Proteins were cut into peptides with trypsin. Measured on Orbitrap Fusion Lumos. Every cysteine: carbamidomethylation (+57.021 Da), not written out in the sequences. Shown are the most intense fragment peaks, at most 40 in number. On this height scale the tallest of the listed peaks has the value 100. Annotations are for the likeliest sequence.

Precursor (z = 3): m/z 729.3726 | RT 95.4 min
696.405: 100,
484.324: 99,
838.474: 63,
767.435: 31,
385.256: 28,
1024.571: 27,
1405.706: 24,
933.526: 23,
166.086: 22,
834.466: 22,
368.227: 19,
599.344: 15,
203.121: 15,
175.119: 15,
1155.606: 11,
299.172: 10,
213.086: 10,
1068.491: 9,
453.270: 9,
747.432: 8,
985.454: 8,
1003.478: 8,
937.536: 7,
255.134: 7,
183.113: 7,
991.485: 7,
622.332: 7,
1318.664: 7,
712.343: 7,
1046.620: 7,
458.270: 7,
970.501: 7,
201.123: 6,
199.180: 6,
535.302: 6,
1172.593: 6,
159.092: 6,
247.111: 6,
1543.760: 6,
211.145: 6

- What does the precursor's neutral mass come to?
  (m/z − 1.00728) × 3 = 2185.096 Da.

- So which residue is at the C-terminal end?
  Arginine, written R.

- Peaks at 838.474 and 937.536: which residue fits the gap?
  The interval measures 99.062 and matches valine (V), residue mass 99.068.

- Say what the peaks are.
  175.12 (y1+), 385.26 (y3+), 484.32 (y4+), 599.34 (y5+), 696.41 (y6+), 767.44 (y7+), 838.47 (y8+), 937.54 (y9+), 1024.57 (y10+), 1155.61 (y11+), 1318.66 (y12+), 1405.71 (y13+), 970.50 (y19++), 247.11 (b2+), 368.23 (y3-NH3+), 183.11 (b2-CH4SO+), 213.09 (int(PD)), 299.17 (int(GAGI))

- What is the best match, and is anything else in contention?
  VM[Oxidation]GAGIVHSYMSVAAPDVPLR (99%)

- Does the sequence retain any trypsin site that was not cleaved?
  There are none.

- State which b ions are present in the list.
  b2.

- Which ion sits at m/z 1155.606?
  It is y11+ at m/z 1155.606: the last 11 residues (MSVAAPDVPLR), charge 1+.